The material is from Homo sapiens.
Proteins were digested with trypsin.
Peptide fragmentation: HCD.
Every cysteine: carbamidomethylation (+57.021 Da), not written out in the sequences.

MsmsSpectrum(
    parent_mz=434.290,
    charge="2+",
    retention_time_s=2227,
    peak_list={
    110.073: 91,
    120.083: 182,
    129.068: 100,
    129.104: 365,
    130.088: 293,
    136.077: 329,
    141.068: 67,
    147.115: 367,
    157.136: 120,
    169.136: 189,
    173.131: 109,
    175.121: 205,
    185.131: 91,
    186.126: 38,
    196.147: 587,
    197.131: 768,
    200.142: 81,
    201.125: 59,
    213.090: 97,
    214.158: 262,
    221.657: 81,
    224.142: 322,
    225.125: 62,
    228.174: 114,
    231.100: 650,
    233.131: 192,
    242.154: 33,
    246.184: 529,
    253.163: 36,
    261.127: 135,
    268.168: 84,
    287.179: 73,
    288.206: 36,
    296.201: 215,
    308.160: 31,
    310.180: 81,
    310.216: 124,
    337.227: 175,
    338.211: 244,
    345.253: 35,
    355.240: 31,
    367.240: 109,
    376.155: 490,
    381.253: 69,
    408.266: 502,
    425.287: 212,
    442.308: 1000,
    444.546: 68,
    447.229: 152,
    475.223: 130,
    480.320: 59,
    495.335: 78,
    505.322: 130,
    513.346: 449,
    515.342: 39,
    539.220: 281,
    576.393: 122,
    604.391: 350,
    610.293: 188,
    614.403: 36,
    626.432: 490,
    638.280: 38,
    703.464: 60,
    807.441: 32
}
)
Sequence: QLLAPVVK (uncertain) or QILAPVVK (uncertain)
These differ only by I and L, which have the same mass.
Fragment ions under the best match:
129.104 y1-H2O
130.088 y1-NH3
147.115 y1
157.136 LA-CO internal
169.136 PV-CO internal
185.131 LA internal
197.131 PV internal
214.158 a2
221.657 y4^2+
224.142 b2-H2O
225.125 b2-NH3
228.174 y2-H2O
242.154 b2
246.184 y2
268.168 APV internal
296.201 PVV internal
337.227 b3-H2O
338.211 b3-NH3
345.253 y3
355.240 b3
367.240 APVV internal
381.253 LAPV internal
408.266 b4-H2O
425.287 p-H2O^2+
442.308 y4
505.322 b5-H2O
513.346 y5
604.391 b6-H2O
626.432 y6
703.464 b7-H2O